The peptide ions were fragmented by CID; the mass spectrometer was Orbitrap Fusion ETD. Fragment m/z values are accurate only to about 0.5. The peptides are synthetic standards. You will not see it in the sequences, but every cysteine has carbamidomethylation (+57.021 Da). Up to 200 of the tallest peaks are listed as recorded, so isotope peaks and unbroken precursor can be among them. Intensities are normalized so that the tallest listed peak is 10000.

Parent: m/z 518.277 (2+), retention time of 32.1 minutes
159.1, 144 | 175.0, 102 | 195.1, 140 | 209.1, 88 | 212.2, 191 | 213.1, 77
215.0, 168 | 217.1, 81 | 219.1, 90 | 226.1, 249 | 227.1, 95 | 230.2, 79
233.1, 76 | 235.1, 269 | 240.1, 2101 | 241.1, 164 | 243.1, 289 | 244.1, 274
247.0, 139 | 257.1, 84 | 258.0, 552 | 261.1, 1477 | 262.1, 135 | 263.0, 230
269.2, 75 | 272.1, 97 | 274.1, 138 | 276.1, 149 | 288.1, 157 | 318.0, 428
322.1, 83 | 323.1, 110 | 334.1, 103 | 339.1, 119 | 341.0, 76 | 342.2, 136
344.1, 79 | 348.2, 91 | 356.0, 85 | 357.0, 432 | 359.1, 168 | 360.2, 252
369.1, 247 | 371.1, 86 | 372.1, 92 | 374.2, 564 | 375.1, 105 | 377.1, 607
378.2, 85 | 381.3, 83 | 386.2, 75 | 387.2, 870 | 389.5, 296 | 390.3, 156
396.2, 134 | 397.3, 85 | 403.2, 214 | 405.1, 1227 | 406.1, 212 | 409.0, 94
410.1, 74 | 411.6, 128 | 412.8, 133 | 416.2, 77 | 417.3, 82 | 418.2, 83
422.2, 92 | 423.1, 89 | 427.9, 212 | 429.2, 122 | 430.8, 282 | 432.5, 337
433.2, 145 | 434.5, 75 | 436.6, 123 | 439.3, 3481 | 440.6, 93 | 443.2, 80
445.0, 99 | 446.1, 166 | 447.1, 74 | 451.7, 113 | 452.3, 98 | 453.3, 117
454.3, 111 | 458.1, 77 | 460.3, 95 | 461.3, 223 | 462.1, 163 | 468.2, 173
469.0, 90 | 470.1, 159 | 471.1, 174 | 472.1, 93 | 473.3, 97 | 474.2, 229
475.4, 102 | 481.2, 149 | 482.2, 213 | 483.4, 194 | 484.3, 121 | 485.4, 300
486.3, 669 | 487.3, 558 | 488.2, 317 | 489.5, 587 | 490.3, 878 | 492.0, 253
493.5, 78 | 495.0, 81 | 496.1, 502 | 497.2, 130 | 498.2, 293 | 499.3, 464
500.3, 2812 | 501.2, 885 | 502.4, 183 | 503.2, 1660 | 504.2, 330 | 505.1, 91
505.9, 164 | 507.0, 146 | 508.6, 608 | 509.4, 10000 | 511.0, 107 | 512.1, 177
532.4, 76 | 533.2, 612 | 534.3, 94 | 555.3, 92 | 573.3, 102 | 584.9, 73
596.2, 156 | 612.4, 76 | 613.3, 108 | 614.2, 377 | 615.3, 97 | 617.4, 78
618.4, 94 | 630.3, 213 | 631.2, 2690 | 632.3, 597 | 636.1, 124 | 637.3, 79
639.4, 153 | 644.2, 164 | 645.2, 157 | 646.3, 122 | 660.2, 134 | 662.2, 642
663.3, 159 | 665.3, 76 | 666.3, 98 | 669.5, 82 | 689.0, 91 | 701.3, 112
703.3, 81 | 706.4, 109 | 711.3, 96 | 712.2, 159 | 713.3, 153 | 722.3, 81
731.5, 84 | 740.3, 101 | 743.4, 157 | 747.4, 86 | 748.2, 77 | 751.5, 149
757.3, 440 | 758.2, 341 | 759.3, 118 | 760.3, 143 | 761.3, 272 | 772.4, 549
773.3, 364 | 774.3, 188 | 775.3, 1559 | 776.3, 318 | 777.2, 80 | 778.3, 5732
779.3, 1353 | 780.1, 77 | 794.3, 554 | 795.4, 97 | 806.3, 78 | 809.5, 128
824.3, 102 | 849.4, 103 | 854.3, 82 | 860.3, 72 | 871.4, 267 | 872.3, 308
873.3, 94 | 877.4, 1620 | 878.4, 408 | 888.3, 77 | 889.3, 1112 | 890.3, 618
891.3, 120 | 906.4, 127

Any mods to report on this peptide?
No.

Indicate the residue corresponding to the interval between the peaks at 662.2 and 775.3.
With a residue mass of 113.1, leucine or isoleucine (L/I) matches the gap of 113.1.

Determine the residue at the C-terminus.
K (lysine).

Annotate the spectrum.
261.1 y2, 374.2 y3, 503.2 y4, 631.2 y5, 778.3 y6, 877.4 y7, 439.3 y7++, 258.0 b3, 405.1 b4, 533.2 b5, 662.2 b6, 775.3 b7, 889.3 b8, 614.2 y5-NH3, 761.3 y6-NH3, 240.1 b3-H2O, 387.2 b4-H2O, 757.3 b7-H2O, 871.4 b8-H2O, 872.3 b8-NH3, 377.1 a4, 509.4 precursor-H2O++, 375.1 y3 13C, 406.1 b4 13C, 504.2 y4 13C, 534.3 b5 13C, 615.3 y5-NH3 13C, 632.3 y5 13C, 663.3 b6 13C, 776.3 b7 13C, 779.3 y6 13C, 873.3 b8-NH3 13C, 878.4 y7 13C, 890.3 b8 13C

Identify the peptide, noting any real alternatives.
GTVFQELNK 99%

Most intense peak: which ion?
At m/z 509.4: precursor-H2O++, corresponding to the whole peptide after loss of water.

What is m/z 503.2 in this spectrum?
m/z 503.2 is y4: the last 4 residues (ELNK), charge 1+.

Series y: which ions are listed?
y2, y3, y4, y5, y6 and y7.